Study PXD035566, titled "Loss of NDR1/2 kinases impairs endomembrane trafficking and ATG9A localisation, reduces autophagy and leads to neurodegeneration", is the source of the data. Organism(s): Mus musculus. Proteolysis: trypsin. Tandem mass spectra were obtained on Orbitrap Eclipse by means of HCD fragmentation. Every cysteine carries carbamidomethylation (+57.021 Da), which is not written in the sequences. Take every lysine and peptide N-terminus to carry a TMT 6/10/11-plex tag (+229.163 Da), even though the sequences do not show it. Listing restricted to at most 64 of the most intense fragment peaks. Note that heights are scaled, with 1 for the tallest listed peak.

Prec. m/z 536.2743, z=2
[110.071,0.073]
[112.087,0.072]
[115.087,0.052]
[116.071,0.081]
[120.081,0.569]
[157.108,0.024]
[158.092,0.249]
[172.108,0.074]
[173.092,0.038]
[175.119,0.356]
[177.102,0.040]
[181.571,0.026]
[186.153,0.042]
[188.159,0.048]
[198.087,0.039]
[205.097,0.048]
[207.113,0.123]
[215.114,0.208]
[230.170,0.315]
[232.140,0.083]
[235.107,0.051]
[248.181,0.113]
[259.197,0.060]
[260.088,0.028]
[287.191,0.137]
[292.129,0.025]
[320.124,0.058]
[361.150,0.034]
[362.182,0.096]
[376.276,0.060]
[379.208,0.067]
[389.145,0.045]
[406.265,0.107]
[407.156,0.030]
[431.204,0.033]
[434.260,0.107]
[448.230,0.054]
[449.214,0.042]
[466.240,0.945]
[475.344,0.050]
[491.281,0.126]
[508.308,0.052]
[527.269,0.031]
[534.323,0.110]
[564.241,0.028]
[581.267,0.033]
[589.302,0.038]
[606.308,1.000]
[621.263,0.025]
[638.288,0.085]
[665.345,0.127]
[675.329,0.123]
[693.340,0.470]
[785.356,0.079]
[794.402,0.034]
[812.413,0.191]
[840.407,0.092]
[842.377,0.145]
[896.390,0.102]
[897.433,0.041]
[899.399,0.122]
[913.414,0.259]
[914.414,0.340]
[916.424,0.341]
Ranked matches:
#1 GFGDSFGR, 0.99
PTMs: only the fixed ones | Precursor mass error: -0.7 ppm | Matched intensity: 73% | Species: Mus musculus | Measured neutral mass: 1070.534 Da
Ions assigned:
[110.071,0.073] (unknown)
[112.087,0.072] (imm(R-NH3))
[115.087,0.052] (unknown)
[116.071,0.081] (unknown)
[120.081,0.569] (imm(F))
[157.108,0.024] (y1-H2O)
[158.092,0.249] (y1-NH3)
[172.108,0.074] (unknown)
[173.092,0.038] (unknown)
[175.119,0.356] (y1)
[177.102,0.040] (int(FG-CO))
[181.571,0.026] (unknown)
[186.153,0.042] (unknown)
[188.159,0.048] (unknown)
[198.087,0.039] (unknown)
[205.097,0.048] (int(FG))
[207.113,0.123] (int(SF-CO))
[215.114,0.208] (y2-NH3)
[230.170,0.315] (whole tag)
[232.140,0.083] (y2)
[235.107,0.051] (int(SF))
[248.181,0.113] (unknown)
[259.197,0.060] (a1)
[260.088,0.028] (int(GDS))
[287.191,0.137] (b1)
[292.129,0.025] (int(SFG))
[320.124,0.058] (int(FGD))
[361.150,0.034] (unknown)
[362.182,0.096] (y3-NH3)
[376.276,0.060] (unknown)
[379.208,0.067] (y3)
[389.145,0.045] (unknown)
[406.265,0.107] (a2)
[407.156,0.030] (int(FGDS))
[431.204,0.033] (unknown)
[434.260,0.107] (b2)
[448.230,0.054] (y4-H2O)
[449.214,0.042] (y4-NH3)
[466.240,0.945] (y4)
[475.344,0.050] (unknown)
[491.281,0.126] (b3)
[508.308,0.052] (unknown)
[527.269,0.031] (precursor-H2O^2)
[534.323,0.110] (unknown)
[564.241,0.028] (y5-NH3)
[581.267,0.033] (y5)
[589.302,0.038] (unknown)
[606.308,1.000] (b4)
[621.263,0.025] (y6-NH3)
[638.288,0.085] (y6)
[665.345,0.127] (a5)
[675.329,0.123] (b5-H2O)
[693.340,0.470] (b5)
[785.356,0.079] (y7)
[794.402,0.034] (unknown)
[812.413,0.191] (a6)
[840.407,0.092] (b6)
[842.377,0.145] (unknown)
[896.390,0.102] (unknown)
[897.433,0.041] (b7)
[899.399,0.122] (unknown)
[913.414,0.259] (unknown)
[914.414,0.340] (unknown)
[916.424,0.341] (unknown)